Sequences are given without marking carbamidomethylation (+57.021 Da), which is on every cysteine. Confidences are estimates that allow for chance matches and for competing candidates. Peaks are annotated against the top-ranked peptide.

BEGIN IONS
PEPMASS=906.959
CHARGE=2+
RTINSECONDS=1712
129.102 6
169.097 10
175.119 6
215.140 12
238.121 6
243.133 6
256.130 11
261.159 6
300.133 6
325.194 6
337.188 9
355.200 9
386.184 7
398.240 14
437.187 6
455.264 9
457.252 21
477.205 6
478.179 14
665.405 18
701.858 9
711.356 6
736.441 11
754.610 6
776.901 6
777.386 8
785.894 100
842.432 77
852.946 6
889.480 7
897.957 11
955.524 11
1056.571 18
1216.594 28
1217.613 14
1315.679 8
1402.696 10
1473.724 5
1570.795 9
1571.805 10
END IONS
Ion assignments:
* 175.119 = y1+ +R
* 457.252 = y4+ +PGQ
* 842.432 = y7+ +PCK
* 955.524 = y8+ +L
* 1056.571 = y9+ +T
* 1216.594 = y10+ +C
* 1315.679 = y11+ +V
* 1402.696 = y12+ +S
* 701.858 = y12++
* 1473.724 = y13+ +A
* 1570.795 = y14+ +P
* 785.894 = y14++
* 243.133 = b2+ +EI
* 776.901 = y14-H2O++
* 777.386 = y14-NH3++
* 215.140 = a2+
* 897.957 = parent-H2O++
* 169.097 = PA internal
* 238.121 = PAS-H2O internal
* 256.130 = PAS internal
* 355.200 = PASV internal
* 386.184 = PCK internal
* 1571.805 = y14+ 13C
Match: EIPASVCTLPCKPGQR (prob. 99%)
Calculated monoisotopic mass: 1811.9022 Da
Share of listed intensity explained: 73%
Cleavages seen: 10 of 15
Order taken from the database: E1-I2, P10-K12, P13-Q15

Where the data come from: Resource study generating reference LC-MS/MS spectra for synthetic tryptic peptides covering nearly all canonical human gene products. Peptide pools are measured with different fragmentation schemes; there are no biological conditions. Recorded for this sample: run type: standard. The spectra were recorded with HCD fragmentation. Source: synthetic peptides.